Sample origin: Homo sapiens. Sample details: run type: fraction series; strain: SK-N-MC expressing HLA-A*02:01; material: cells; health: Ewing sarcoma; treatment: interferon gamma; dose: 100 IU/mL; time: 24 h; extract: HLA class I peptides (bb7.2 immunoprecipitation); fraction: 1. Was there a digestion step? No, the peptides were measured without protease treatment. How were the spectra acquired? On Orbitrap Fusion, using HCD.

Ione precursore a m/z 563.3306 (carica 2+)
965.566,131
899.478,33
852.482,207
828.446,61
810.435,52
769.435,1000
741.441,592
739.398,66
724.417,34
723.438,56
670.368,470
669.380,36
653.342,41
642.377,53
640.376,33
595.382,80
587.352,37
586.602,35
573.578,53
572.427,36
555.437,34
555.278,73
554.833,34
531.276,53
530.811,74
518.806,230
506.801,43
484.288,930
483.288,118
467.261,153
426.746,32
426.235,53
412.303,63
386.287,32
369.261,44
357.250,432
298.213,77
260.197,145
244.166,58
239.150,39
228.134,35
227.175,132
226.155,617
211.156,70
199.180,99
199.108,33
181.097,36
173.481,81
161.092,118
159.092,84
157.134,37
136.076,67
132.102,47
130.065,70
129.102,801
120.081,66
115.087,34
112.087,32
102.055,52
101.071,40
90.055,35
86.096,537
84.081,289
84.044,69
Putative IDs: {"ILAPTVQELAA": "99%"}
Mods: none
Theoretical neutral mass: 1124.6441 Da
Error: +2.2 ppm
Intensity explained: 20%
Cleavages seen: 7 of 10
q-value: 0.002
Precursor neutral mass: 1124.647 Da
Order not fixed by the main ion series: P4-V6
Identified fragments:
mz,ion
90.055,y1 +A
161.092,y2 +A
531.276,y5 +QEL
828.446,y8 +PTV
899.478,y9 +A
227.175,b2 +IL
298.213,b3 +A
595.382,b6 +PTV
723.438,b7 +Q
852.482,b8 +E
965.566,b9 +L
810.435,y8-H2O
199.180,a2
84.044,imm E-H2O
86.096,imm L/I
101.071,imm Q
102.055,imm E